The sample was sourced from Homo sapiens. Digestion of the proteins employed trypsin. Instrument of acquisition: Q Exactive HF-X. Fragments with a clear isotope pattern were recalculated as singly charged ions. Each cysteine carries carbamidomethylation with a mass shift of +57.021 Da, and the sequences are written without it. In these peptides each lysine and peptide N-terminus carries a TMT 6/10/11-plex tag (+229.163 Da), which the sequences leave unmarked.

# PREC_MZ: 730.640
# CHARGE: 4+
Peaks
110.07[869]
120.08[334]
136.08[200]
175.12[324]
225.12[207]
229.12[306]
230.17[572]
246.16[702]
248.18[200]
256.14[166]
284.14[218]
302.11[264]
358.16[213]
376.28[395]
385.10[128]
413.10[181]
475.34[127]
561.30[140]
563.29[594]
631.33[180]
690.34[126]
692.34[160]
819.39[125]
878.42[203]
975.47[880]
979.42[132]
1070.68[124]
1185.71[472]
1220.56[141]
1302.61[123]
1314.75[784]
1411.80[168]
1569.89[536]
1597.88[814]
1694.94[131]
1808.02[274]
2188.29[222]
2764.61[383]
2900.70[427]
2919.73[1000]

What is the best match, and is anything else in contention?
  LCPLKDEPWPIHPWEPGSFR | near certain, 99%

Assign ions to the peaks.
{"imm. H": 110.07, "imm. F": 120.08, "y1": 175.12, "intact tag": 230.17, "PW-CO internal": 256.14, "PW internal": 284.14, "y5": 563.29, "PWPIH internal": 631.33, "y6": 692.34, "y7": 878.42, "y8": 975.47, "b5": 1070.68, "b6": 1185.71, "b7": 1314.75, "b8": 1411.80, "a9": 1569.89, "b9": 1597.88, "b10": 1694.94, "b11": 1808.02}

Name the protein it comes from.
Large ribosomal subunit protein uL3m (MRPL3, P09001), residues 77 to 96.